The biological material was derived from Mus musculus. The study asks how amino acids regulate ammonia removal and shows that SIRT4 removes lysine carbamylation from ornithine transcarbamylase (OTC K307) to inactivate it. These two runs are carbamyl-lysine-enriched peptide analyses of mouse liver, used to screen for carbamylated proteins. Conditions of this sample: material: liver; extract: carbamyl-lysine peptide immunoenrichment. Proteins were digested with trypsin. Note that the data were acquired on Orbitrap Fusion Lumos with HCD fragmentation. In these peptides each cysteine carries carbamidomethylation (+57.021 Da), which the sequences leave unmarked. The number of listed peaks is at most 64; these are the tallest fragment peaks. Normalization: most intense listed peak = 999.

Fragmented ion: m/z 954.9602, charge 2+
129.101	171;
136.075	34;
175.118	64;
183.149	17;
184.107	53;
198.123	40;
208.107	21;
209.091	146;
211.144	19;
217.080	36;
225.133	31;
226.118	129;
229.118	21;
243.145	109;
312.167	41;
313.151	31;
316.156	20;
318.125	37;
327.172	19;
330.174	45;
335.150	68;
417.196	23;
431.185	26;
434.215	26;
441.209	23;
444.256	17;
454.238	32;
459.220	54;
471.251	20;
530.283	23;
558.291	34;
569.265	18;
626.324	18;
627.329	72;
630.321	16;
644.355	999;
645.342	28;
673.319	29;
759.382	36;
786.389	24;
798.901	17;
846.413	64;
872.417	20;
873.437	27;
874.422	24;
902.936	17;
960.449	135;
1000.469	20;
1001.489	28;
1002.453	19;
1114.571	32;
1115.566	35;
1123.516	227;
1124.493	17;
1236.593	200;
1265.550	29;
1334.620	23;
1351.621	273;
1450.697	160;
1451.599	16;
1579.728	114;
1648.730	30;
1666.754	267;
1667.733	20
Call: NKSEVDLYNSDPLVCR
Confidence: confident
Modifications: only the fixed ones
Formula: C80H129N23O29S
Theoretical neutral mass: 1907.9047 Da
Precursor mass error: +0.6 ppm
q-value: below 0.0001
Protein: Monoglyceride lipase (Mgll, O35678)
Protein's organism: Mus musculus
Observed mass: 1907.906 Da
Order taken from the database: N1-K2, P12-L13
Peak annotations:
- y1, 175.118
- y2, 335.150
- y3, 434.215
- y5, 644.355
- y6, 759.382
- y7, 846.413
- y8, 960.449
- y9, 1123.516
- y10, 1236.593
- y11, 1351.621
- y12, 1450.697
- y13, 1579.728
- y14, 1666.754
- b2, 243.145
- b3, 330.174
- b4, 459.220
- b5, 558.291
- b6, 673.319
- b7, 786.389
- b11, 1265.550
- y2-NH3, 318.125
- y3-NH3, 417.196
- y4-NH3, 530.283
- y5-NH3, 627.329
- y11-NH3, 1334.620
- b2-H2O, 225.133
- b2-NH3, 226.118
- b3-H2O, 312.167
- b3-NH3, 313.151
- b4-H2O, 441.209
- internal PL-CO, 183.149
- internal PL, 211.144
- internal SE, 217.080
- internal EV, 229.118
- Y immonium, 136.075